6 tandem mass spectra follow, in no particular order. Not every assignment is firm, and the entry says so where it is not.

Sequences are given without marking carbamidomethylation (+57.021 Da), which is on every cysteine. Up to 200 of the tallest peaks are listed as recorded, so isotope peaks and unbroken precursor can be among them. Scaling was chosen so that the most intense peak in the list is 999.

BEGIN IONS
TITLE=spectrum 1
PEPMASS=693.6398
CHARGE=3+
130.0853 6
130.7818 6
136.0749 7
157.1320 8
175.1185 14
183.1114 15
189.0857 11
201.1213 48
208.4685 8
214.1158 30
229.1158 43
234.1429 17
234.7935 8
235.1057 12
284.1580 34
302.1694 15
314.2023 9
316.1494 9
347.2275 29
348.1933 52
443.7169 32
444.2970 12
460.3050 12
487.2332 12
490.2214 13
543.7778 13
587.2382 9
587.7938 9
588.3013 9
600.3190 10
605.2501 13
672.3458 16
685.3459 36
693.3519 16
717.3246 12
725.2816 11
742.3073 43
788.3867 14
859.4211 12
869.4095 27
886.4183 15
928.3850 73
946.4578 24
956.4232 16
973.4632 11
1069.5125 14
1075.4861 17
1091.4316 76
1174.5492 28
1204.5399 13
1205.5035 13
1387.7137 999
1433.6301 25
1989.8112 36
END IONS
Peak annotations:
- y4, 490.2214
- y5 +D, 605.2501
- y6 +H, 742.3073
- y7 +W, 928.3850
- y8 +Y, 1091.4316
- y9 +L, 1204.5399
- y11 +TQ, 1433.6301
- y11++, 717.3246
- b2 +LD, 229.1158
- b3 +S, 316.1494
- y1-NH3, 130.0853
- y5-H2O, 587.2382
- y6-NH3, 725.2816
- a2, 201.1213
- Y immonium, 136.0749
Best candidate: LDSNSETQLYWHDNNDK (probable)
Mods: none
Backbone bonds with an ion: 9 of 16
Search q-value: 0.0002
Source protein: Neural/ectodermal development factor IMP-L2-like (LOC113505608, A0A7E5WV81)
Residues: 190-206
Protein's organism: Trichoplusia ni

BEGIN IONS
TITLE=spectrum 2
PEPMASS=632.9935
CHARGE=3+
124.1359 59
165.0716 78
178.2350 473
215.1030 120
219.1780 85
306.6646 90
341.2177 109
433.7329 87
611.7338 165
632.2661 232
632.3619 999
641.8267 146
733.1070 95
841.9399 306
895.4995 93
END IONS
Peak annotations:
- y7, 895.4995
- y12++, 641.8267
- y16++, 841.9399
- b2 +VD, 215.1030
Best candidate: VDSTVLSAGGDHKPEEKK (uncertain)

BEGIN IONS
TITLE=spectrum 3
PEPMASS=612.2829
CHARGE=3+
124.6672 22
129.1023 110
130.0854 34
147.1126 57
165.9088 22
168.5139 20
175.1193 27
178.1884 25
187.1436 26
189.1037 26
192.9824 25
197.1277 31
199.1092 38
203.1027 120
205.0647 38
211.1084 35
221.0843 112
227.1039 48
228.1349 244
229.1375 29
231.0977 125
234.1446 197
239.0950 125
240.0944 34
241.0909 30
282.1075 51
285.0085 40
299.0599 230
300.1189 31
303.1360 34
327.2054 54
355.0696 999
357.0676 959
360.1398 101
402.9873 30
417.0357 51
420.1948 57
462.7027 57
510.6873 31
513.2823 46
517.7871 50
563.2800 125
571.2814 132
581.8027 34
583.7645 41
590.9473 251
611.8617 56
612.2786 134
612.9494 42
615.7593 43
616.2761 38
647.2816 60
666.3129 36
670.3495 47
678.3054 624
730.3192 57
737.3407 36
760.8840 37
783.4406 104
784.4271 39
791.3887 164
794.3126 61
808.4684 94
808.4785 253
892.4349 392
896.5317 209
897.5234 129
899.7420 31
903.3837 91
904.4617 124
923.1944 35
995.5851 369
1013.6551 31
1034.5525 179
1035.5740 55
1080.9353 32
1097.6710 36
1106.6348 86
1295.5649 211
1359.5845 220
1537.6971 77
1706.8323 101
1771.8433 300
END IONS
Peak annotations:
- y1 +K, 147.1126
- y2 +S, 234.1446
- y8, 904.4617
- b5, 647.2816
- b6 +M(+15.99), 794.3126
- b10++, 615.7593
- y1-H2O, 129.1023
- y1-NH3, 130.0854
- b6-CH4SO, 730.3192
- b11-CH4SO, 1295.5649
- b13-CH4SO, 1537.6971
- parent-CH4SO+++, 590.9473
- parent+++, 612.2786
Best candidate: RM(+15.99)LDDM(+15.99)HGLEELESK (probable)
Mods: oxidation on M2 and oxidation on M6
Backbone bonds with an ion: 6 of 14
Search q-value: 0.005

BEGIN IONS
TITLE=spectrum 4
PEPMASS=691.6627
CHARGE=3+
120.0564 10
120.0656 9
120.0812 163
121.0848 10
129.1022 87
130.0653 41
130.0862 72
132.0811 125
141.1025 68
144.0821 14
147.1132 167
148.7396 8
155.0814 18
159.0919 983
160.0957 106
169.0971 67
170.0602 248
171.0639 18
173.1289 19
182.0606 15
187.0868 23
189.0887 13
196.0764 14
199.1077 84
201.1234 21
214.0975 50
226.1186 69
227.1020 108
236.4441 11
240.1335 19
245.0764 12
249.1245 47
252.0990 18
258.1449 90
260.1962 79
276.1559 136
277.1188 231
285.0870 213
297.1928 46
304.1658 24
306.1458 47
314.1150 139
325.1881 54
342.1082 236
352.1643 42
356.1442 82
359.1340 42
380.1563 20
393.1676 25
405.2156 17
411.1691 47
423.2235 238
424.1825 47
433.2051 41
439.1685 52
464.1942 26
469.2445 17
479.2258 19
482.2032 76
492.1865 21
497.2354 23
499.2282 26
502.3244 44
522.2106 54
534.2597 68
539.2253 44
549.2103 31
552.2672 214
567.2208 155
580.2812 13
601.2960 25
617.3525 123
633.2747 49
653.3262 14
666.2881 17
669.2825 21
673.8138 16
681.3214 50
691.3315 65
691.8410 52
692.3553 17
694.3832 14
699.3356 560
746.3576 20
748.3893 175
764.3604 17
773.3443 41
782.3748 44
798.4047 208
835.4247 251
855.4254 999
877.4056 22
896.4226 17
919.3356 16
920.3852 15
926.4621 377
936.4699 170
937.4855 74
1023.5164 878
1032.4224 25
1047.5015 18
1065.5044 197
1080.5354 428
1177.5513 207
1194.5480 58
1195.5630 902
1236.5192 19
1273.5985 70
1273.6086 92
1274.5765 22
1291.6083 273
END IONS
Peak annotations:
- y1 +K, 147.1132
- y2 +L, 260.1962
- y4 +EI, 502.3244
- y5 +D, 617.3525
- y6 +M, 748.3893
- y7 +S, 835.4247
- y8 +T, 936.4699
- y9 +E, 1065.5044
- y10 +E, 1194.5480
- y11 +P, 1291.6083
- b2 +IS, 201.1234
- b6, 653.3262
- b7 +E, 782.3748
- y1-H2O, 129.1022
- y1-NH3, 130.0862
- y9-H2O, 1047.5015
- y11-H2O, 1273.5985
- y11-NH3, 1274.5765
- y15-H2O++, 877.4056
- b7-H2O, 764.3604
- a2, 173.1289
- F immonium, 120.0812
- F immonium iso1, 121.0848
Best candidate: ISTGFFEPEETSMDEILK (secure)
Mods: none
Backbone bonds with an ion: 12 of 17
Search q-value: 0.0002
Source protein: Pyridoxal-dependent decarboxylase domain-containing protein 1 (LOC113494790, A0A7E5VL92)
Residues: 65-82
Protein's organism: Trichoplusia ni

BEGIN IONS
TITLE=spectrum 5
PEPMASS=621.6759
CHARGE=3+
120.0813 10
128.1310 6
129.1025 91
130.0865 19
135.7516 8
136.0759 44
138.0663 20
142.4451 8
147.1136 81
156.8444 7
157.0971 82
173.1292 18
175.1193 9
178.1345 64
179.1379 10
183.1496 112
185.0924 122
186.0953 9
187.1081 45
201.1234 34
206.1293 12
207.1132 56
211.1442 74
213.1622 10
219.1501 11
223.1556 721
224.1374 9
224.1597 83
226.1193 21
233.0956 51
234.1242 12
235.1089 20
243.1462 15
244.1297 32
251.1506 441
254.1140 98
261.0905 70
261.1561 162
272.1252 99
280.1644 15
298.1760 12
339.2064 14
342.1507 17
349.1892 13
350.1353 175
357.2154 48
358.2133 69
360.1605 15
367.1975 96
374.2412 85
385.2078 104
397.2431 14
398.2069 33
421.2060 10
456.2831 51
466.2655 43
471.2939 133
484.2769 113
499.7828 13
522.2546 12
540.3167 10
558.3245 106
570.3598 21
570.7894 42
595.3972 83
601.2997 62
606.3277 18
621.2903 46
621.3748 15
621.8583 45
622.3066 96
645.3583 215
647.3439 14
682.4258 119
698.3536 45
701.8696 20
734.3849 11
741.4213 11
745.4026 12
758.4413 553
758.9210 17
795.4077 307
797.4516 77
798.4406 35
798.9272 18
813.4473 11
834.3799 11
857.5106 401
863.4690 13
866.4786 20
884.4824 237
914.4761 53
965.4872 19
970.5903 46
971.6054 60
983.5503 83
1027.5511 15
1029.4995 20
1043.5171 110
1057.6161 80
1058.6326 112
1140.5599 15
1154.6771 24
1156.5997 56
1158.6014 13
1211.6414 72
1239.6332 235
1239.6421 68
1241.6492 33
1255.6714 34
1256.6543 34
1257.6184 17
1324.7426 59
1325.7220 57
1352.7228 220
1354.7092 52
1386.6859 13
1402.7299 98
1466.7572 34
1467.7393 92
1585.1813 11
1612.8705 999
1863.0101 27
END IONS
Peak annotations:
- y1 +K, 147.1136
- y2 +N, 261.1561
- y3 +I, 374.2412
- y5 +PV, 570.3598
- y9, 1027.5511
- y10 +E, 1156.5997
- y11 +V, 1255.6714
- y12 +F, 1402.7299
- y12++, 701.8696
- y14 +PI, 1612.8705
- y15++ +I, 863.4690
- b2 +HI, 251.1506
- b11++, 647.3439
- b13++ +PV, 745.4026
- y1-H2O, 129.1025
- y1-NH3, 130.0865
- y2-H2O, 243.1462
- y2-NH3, 244.1297
- y3-NH3, 357.2154
- y4-NH3, 456.2831
- y14-NH3++, 798.4406
- a2, 223.1556
- parent, 1863.0101
- internal PIF, 358.2133
- internal IPIF, 471.2939
- F immonium, 120.0813
- a2 iso1, 224.1597
Best candidate: HIPIFVEGRDEPVINK (secure)
Mods: none
Backbone bonds with an ion: 10 of 15
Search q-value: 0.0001

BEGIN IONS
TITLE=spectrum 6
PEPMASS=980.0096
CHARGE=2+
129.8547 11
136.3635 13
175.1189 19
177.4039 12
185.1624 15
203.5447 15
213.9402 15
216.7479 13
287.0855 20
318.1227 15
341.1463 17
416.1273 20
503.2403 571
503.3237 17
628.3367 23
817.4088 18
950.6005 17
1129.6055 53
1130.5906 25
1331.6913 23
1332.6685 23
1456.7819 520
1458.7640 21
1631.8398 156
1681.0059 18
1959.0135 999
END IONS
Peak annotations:
- y1 +R, 175.1189
- y4 +PAC, 503.2403
- y11, 1331.6913
- y14 +GSR, 1631.8398
- b6, 628.3367
- b13, 1456.7819
- y2-NH3, 318.1227
- a2, 185.1624
- parent, 1959.0135
Best candidate: VIDGSRPYLINLDPACR (probable)
Mods: only the fixed ones
Backbone bonds with an ion: 4 of 16
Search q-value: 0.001

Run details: Species listed for the study: Spodoptera frugiperda and Trichoplusia ni. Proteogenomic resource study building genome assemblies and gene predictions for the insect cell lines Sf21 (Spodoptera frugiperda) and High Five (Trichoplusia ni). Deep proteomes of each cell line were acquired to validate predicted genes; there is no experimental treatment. Protease used: trypsin. Processing: isotope clusters collapsed and converted to charge 1; other peaks left as measured.